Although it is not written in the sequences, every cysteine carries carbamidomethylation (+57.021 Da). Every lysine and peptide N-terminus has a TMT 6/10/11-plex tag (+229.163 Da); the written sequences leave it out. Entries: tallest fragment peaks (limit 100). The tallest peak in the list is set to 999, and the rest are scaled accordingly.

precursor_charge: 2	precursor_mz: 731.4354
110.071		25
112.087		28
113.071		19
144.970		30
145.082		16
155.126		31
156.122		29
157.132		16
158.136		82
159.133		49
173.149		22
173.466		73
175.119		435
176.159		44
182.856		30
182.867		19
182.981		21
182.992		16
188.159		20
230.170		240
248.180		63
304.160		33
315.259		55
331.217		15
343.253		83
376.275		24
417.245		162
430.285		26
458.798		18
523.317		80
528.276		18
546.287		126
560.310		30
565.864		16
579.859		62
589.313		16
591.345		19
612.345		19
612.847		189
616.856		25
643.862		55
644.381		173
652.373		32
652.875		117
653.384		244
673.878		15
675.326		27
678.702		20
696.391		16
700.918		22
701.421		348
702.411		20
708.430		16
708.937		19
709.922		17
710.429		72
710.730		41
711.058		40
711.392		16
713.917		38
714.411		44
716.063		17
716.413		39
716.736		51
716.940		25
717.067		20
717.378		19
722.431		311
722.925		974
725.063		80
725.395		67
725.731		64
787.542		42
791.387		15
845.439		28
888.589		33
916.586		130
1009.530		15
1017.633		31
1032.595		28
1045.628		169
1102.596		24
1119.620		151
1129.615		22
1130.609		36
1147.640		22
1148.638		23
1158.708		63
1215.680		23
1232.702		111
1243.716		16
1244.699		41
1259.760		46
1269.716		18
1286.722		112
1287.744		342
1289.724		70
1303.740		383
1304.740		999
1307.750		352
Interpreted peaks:
mz,ion
112.087,R-NH3 immonium
175.119,y1
230.170,intact tag
304.160,y2
315.259,a1
343.253,b1
417.245,y3
430.285,b2
458.798,b4 2+
523.317,b5 2+
528.276,y4-H2O
546.287,y4
560.310,y7 2+
579.859,b6 2+
644.381,b7 2+
675.326,y5
722.431,prec-H2O 2+
722.925,prec-NH3 2+
787.542,b3
888.589,a4
916.586,b4
1017.633,a5
1032.595,y6
1045.628,b5
1102.596,y7-NH3
1119.620,y7
1158.708,b6
1259.760,a7
1287.744,b7
Proposed peptides:
* LSKEEIER [near certain, 99%]
Chemical formula: C58[13C]8H114N14[15N]2O20; Precursor error: -2.9 ppm; Explained intensity: 45%; Residues whose order the peaks leave open: none

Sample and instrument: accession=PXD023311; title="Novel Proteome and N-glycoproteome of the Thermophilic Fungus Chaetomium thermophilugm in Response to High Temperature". The biological source of the sample is Thermochaetoides thermophila. Sample details: strain: CGMCC 3.17990; material: mycelium; medium: CCM medium; time: 3 days growth; temperature: 30, 50 and 55 °C mixed in one TMT set; fraction: 13. Protease for the digest: trypsin. Spectra were recorded on Q Exactive Plus using HCD fragmentation.